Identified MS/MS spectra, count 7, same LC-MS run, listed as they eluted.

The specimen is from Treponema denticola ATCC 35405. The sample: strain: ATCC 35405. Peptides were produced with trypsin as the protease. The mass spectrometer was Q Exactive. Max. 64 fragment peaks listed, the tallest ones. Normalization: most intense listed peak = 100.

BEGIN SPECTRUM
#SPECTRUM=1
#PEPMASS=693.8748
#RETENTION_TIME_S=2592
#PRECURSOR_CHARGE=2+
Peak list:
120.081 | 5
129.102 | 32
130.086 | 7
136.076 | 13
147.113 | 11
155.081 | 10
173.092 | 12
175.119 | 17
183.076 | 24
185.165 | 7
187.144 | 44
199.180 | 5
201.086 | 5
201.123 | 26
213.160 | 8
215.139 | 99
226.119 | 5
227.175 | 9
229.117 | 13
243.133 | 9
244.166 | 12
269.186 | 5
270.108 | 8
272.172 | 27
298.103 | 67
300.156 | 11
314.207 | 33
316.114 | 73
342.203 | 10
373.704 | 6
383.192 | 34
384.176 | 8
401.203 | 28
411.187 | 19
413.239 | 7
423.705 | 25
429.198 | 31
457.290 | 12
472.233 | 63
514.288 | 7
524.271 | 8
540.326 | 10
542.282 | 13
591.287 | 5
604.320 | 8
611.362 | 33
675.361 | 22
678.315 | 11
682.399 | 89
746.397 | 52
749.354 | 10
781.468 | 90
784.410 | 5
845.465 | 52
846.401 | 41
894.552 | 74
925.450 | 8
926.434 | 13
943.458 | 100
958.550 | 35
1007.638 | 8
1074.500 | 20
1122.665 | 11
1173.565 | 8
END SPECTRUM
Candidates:
  EADILVAAM(ox)GKPR | 99%
Calculated monoisotopic mass: 1385.7337 Da | Backbone bonds with an ion: 10 of 12 | Source protein: Bifunctional protein FolD (folD, Q73RS2) | Location: 203-215 | Neutral mass: 1385.735 Da
Ions assigned: 173.092 is a2 | 175.119 is y1 | 183.076 is b2-H2O | 201.086 is b2 | 272.172 is y2 | 298.103 is b3-H2O | 300.156 is internal-ADI | 316.114 is b3 | 342.203 is internal-DIL | 373.704 is y7(2+) | 401.203 is a4 | 411.187 is b4-H2O | 413.239 is internal-ADIL | 429.198 is b4 | 457.290 is y4 | 514.288 is a5 | 524.271 is b5-H2O | 540.326 is y5-CH4SO | 542.282 is b5 | 604.320 is y5 | 611.362 is y6-CH4SO | 675.361 is y6 | 682.399 is y7-CH4SO | 746.397 is y7 | 781.468 is y8-CH4SO | 845.465 is y8 | 894.552 is y9-CH4SO | 958.550 is y9 | 1007.638 is y10-CH4SO | 1122.665 is y11-CH4SO
Probably mixed in: TLVMPPASSNGTGR/2 at m/z 694.35, with 215.139 is b2 | 314.207 is b3 | 591.287 is y6 | 678.315 is y7 | 749.354 is y8 | 846.401 is y9 | 943.458 is y10 | 1074.500 is y11 | 1173.565 is y12

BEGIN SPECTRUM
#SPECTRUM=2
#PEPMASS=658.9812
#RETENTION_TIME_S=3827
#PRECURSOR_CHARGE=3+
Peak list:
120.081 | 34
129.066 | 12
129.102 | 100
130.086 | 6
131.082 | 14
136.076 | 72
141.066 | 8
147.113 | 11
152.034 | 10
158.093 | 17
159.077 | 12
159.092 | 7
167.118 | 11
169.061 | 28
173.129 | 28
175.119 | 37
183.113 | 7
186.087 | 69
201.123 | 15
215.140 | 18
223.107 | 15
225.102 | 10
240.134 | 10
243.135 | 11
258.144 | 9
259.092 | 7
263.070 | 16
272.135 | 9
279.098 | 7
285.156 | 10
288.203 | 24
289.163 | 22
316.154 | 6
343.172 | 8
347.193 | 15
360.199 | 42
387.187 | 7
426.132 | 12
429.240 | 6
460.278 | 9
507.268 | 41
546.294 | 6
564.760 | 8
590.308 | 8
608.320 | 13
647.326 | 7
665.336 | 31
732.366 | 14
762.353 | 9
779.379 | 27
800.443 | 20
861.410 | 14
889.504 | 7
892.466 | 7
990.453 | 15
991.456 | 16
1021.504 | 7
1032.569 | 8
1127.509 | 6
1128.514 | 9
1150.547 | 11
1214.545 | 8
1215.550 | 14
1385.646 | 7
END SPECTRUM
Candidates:
  ASYDM(ox)IKEELNGTFAGGR | 99%
Calculated monoisotopic mass: 1973.9153 Da | Backbone bonds with an ion: 11 of 17 | Source protein: Membrane lipoprotein TmpC, putative (TDE_1950, Q73LB5) | Location: 289-306 | Neutral mass: 1973.922 Da
Ions assigned: 120.081 is Imm-F | 129.066 is internal-AG | 131.082 is a2 | 136.076 is Imm-Y | 141.066 is b2-H2O | 158.093 is y1-NH3 | 159.077 is b2 | 175.119 is y1 | 186.087 is internal-AGG | 215.140 is internal-EL-CO | 240.134 is internal-KE-H2O | 243.135 is internal-EL | 258.144 is internal-KE | 259.092 is internal-EE | 263.070 is internal-DM(ox) | 272.135 is y3-NH3 | 279.098 is internal-YD | 285.156 is internal-LNG | 289.163 is y3 | 343.172 is y4-NH3 | 360.199 is y4 | 387.187 is internal-KEE | 426.132 is internal-YDM(ox) | 507.268 is y5 | 590.308 is y6-H2O | 608.320 is y6 | 647.326 is y7-H2O | 665.336 is y7 | 762.353 is y8-NH3 | 779.379 is y8 | 892.466 is y9 | 1021.504 is y10 | 1150.547 is y11

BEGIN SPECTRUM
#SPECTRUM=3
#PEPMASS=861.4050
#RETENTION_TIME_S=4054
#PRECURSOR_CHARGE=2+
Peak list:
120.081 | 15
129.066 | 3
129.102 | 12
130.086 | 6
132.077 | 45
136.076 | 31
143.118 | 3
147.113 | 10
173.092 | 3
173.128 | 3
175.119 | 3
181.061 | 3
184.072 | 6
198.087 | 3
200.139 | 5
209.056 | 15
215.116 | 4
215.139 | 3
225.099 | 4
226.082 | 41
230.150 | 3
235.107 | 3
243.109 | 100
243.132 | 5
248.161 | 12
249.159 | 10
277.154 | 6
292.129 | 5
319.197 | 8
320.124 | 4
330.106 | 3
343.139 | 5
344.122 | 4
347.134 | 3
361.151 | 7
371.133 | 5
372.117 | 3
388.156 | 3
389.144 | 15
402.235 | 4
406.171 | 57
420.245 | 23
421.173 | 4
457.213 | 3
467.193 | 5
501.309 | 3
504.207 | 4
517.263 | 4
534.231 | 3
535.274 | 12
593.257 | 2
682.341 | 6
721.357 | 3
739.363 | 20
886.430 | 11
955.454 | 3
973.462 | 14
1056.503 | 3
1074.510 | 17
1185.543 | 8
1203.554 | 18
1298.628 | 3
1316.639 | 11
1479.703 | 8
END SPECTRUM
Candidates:
  NQYIETSFGFDTATK | 99%
Calculated monoisotopic mass: 1720.7944 Da | Backbone bonds with an ion: 13 of 14 | Source protein: Pyrophosphate--fructose 6-phosphate 1-phosphotransferase (pfp, Q73MF8) | Location: 210-224 | Neutral mass: 1720.795 Da
Ions assigned: 120.081 is Imm-F | 129.102 is y1-H2O | 130.086 is y1-NH3 | 136.076 is Imm-Y | 147.113 is y1 | 173.092 is internal-TA | 215.116 is a2 | 215.139 is internal-IE-CO | 225.099 is b2-H2O | 226.082 is b2-NH3 | 230.150 is y2-H2O | 235.107 is internal-SF | 243.109 is b2 | 243.132 is internal-IE | 248.161 is y2 | 249.159 is internal-YI-CO | 277.154 is internal-YI | 292.129 is internal-QY | 319.197 is y3 | 320.124 is internal-GFD | 389.144 is b3-NH3 | 402.235 is y4-H2O | 406.171 is b3 | 420.245 is y4 | 421.173 is internal-GFDT | 467.193 is internal-FGFD | 517.263 is y5-H2O | 535.274 is y5 | 682.341 is y6 | 721.357 is y7-H2O | 739.363 is y7 | 886.430 is y8 | 955.454 is y9-H2O | 973.462 is y9 | 1056.503 is y10-H2O | 1074.510 is y10 | 1185.543 is y11-H2O | 1203.554 is y11 | 1298.628 is y12-H2O | 1316.639 is y12 | 1479.703 is y13

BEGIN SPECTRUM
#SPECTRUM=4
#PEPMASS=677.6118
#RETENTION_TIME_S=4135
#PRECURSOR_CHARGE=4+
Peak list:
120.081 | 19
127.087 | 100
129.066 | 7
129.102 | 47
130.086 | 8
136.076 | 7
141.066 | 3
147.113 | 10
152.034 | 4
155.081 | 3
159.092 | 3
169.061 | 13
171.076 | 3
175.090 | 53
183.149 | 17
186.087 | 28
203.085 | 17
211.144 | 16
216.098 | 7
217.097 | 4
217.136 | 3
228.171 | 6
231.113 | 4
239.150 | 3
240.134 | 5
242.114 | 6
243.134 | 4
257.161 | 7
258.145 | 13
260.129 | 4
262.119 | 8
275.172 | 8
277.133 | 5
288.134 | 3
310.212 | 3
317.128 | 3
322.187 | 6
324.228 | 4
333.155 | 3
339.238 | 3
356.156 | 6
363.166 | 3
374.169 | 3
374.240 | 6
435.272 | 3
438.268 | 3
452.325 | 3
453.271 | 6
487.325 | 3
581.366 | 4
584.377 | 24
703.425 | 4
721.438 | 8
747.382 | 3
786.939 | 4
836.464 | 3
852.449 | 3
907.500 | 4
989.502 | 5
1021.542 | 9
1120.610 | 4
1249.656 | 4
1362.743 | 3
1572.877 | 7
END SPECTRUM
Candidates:
  AMGQFNTSAVKPILEVNADHPLVQK | 99%
Calculated monoisotopic mass: 2706.4163 Da | Backbone bonds with an ion: 14 of 24 | Source protein: Chaperone protein HtpG (htpG, P61188) | Location: 569-593 | Neutral mass: 2706.418 Da
Ions assigned: 120.081 is Imm-F | 129.102 is y1-H2O | 130.086 is y1-NH3 | 147.113 is y1 | 175.090 is a2 | 203.085 is b2 | 257.161 is y2-H2O | 258.145 is y2-NH3 | 275.172 is y2 | 310.212 is internal-PLV | 317.128 is internal-MGQ | 324.228 is internal-PIL | 333.155 is internal-GQF | 339.238 is internal-KPI | 363.166 is internal-FNT | 374.169 is internal-NTSA | 374.240 is y3 | 438.268 is internal-PLVQ | 452.325 is internal-KPIL | 453.271 is internal-PILE | 487.325 is y4 | 584.377 is y5 | 721.438 is y6 | 786.939 is y14(2+) | 836.464 is y7 | 907.500 is y8 | 1021.542 is y9 | 1120.610 is y10 | 1249.656 is y11 | 1362.743 is y12 | 1572.877 is y14

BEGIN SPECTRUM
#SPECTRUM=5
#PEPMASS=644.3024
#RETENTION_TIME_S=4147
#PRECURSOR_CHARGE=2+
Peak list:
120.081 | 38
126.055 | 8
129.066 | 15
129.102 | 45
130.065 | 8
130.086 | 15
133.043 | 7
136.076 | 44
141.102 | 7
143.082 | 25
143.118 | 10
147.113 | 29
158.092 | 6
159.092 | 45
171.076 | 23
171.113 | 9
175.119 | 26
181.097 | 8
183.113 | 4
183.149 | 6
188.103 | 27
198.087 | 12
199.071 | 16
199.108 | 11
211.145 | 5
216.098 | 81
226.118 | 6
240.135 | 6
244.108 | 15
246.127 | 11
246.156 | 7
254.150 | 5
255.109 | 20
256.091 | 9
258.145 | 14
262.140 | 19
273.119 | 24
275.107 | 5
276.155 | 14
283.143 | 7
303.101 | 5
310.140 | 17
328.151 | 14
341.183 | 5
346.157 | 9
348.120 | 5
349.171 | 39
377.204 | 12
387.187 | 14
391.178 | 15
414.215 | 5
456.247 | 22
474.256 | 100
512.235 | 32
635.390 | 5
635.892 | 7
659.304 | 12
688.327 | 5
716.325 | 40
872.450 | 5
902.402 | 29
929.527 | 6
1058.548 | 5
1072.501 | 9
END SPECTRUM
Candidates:
  NTGLWGFYSDK | 99%
Calculated monoisotopic mass: 1286.5932 Da | Backbone bonds with an ion: 9 of 10 | Source protein: Lipoprotein, putative (TDE_0015, Q73RS0) | Location: 328-338 | Neutral mass: 1286.590 Da
Ions assigned: 120.081 is Imm-F | 129.102 is y1-H2O | 130.086 is y1-NH3 | 136.076 is Imm-Y | 143.118 is internal-GL-CO | 147.113 is y1 | 159.092 is Imm-W | 171.113 is internal-GL | 188.103 is a2 | 198.087 is b2-H2O | 199.071 is b2-NH3 | 216.098 is b2 | 244.108 is internal-WG | 255.109 is b3-H2O | 256.091 is b3-NH3 | 262.140 is y2 | 273.119 is b3 | 349.171 is y3 | 391.178 is internal-WGF | 414.215 is internal-GLWG | 512.235 is y4 | 659.304 is y5 | 716.325 is y6 | 902.402 is y7 | 1072.501 is y9

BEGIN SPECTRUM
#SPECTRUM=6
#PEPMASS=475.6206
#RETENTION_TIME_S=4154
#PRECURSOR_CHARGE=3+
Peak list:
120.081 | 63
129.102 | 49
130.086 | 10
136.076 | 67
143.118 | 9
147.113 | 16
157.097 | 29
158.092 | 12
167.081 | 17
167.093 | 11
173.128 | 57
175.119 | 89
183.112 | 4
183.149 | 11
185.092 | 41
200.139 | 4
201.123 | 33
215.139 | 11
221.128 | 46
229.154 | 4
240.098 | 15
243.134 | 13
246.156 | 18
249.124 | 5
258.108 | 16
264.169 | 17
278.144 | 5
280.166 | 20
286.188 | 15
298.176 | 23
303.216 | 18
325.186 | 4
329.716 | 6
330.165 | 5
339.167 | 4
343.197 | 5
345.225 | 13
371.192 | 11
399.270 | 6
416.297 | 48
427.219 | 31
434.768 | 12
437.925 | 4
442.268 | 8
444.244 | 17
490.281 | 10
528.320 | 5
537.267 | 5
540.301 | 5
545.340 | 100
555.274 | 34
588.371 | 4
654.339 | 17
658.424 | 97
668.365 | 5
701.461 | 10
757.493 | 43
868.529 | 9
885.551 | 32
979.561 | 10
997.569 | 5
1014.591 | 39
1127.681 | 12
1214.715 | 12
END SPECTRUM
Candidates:
  IPSIEQVIEIKR | 99%
Calculated monoisotopic mass: 1423.8399 Da | Backbone bonds with an ion: 11 of 11 | Source protein: ATP-dependent RNA helicase, DEAD/DEAH box family (TDE_2109, Q73KV8) | Location: 370-381 | Neutral mass: 1423.840 Da
Ions assigned: 157.097 is internal-PS-CO | 158.092 is y1-NH3 | 167.081 is internal-PS-H2O | 173.128 is internal-SI-CO | 175.119 is y1 | 183.112 is internal-SI-H2O | 183.149 is a2 | 185.092 is internal-PS | 200.139 is y3-NH3(2+) | 201.123 is internal-SI | 215.139 is internal-IE-CO | 240.098 is internal-EQ-H2O | 243.134 is internal-IE | 258.108 is internal-EQ | 264.169 is y4-H2O(2+) | 280.166 is b3-H2O | 286.188 is y2-NH3 | 298.176 is b3 | 303.216 is y2 | 329.716 is y5(2+) | 330.165 is internal-SIE | 371.192 is internal-IEQ | 399.270 is y3-NH3 | 416.297 is y3 | 427.219 is internal-PSIE | 434.768 is y7-NH3(2+) | 437.925 is y11(3+) | 528.320 is y4-NH3 | 540.301 is b5 | 545.340 is y4 | 555.274 is internal-PSIEQ | 658.424 is y5 | 668.365 is b6 | 757.493 is y6 | 868.529 is y7-NH3 | 885.551 is y7 | 997.569 is y8-NH3 | 1014.591 is y8 | 1127.681 is y9 | 1214.715 is y10

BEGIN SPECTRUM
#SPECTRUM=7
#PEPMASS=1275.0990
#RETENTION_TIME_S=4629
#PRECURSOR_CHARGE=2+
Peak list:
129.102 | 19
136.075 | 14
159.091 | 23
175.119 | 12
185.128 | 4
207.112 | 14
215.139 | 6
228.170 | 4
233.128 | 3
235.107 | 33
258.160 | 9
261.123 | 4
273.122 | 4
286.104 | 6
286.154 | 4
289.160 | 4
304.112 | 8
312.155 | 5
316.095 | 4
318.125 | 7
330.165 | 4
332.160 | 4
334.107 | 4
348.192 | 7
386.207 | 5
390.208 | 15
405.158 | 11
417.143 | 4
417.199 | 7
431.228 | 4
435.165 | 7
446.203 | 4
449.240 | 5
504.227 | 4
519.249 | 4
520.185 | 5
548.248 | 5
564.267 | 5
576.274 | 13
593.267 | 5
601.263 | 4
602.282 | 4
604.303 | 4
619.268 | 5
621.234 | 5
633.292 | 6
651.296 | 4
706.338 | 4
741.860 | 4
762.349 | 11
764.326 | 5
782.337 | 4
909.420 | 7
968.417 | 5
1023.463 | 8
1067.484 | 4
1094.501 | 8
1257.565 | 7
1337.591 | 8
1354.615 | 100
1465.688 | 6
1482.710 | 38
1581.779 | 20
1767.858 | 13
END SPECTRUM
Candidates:
  YALTDSMWVKPYANFWGETNR | 99%
Calculated monoisotopic mass: 2548.1845 Da | Backbone bonds with an ion: 19 of 20 | Source protein: Major outer sheath protein (TDE_0405, F7IWF6) | Location: 452-472 | Neutral mass: 2548.183 Da
Ions assigned: 136.075 is Imm-Y | 159.091 is Imm-W | 175.119 is y1 | 185.128 is internal-AL | 207.112 is a2 | 215.139 is internal-LT | 228.170 is internal-VK | 233.128 is internal-PY-CO | 235.107 is b2 | 258.160 is internal-WV-CO | 261.123 is internal-PY | 286.104 is internal-TDS-H2O | 286.154 is internal-WV | 289.160 is y2 | 304.112 is internal-TDS | 312.155 is internal-LTD-H2O | 316.095 is internal-DSM-H2O | 318.125 is internal-MW | 330.165 is internal-LTD | 332.160 is internal-PYA | 334.107 is internal-DSM | 348.192 is b3 | 390.208 is y3 | 405.158 is internal-SMW | 417.199 is internal-LTDS | 431.228 is b4-H2O | 446.203 is internal-PYAN | 449.240 is b4 | 504.227 is internal-SMWV | 519.249 is y4 | 520.185 is internal-DSMW | 564.267 is b5 | 576.274 is y5 | 593.267 is internal-PYANF | 633.292 is b6-H2O | 651.296 is b6 | 741.860 is y12(2+) | 762.349 is y6 | 764.326 is b7-H2O | 782.337 is b7 | 909.420 is y7 | 968.417 is b8 | 1023.463 is y8 | 1067.484 is b9 | 1094.501 is y9 | 1257.565 is y10 | 1337.591 is y11-NH3 | 1354.615 is y11 | 1465.688 is y12-NH3 | 1482.710 is y12 | 1581.779 is y13 | 1767.858 is y14